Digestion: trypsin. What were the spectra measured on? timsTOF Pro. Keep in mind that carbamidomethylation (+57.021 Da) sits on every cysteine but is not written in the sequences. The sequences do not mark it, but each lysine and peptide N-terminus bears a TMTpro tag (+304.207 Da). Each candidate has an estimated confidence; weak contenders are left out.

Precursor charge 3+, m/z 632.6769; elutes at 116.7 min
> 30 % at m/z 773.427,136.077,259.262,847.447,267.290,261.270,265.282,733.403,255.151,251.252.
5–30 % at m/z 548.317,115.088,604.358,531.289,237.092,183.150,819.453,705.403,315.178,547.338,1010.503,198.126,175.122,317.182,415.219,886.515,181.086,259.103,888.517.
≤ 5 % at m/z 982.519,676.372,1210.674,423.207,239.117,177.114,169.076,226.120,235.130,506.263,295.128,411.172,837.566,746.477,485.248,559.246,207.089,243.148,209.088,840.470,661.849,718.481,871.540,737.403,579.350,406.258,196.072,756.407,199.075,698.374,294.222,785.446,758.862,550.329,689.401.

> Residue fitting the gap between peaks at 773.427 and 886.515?
Observed difference: 113.088. Matching residue: leucine or isoleucine (L/I). Residue mass: 113.084.

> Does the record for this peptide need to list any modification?
No modification to report.

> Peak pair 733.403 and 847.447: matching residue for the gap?
The interval measures 114.044 and matches asparagine (N), residue mass 114.043.

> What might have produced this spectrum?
{"IEGENYLPQPIYR": "99%"}

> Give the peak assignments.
{"136.077": "immonium Y", "175.122": "y1", "226.120": "PQ internal", "531.289": "y4-NH3", "547.338": "b2", "548.317": "y4", "604.358": "b3", "676.372": "y5", "705.403": "a4", "733.403": "b4", "756.407": "y6-NH3", "773.427": "y6", "819.453": "a5", "847.447": "b5", "886.515": "y7", "982.519": "a6", "1010.503": "b6"}

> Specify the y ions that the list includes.
y1, y4, y5, y6 and y7.

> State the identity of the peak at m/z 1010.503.
The ion b6 accounts for m/z 1010.503: the first 6 residues (IEGENY), charge 1+.

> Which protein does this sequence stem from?
Selenoprotein T (Selenot, A0A9J7CH59), residues 71 to 83 (other genes whose proteins hold it: 2).

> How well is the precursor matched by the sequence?
The theoretical m/z is 632.6777, which gives an error of -1.3 ppm.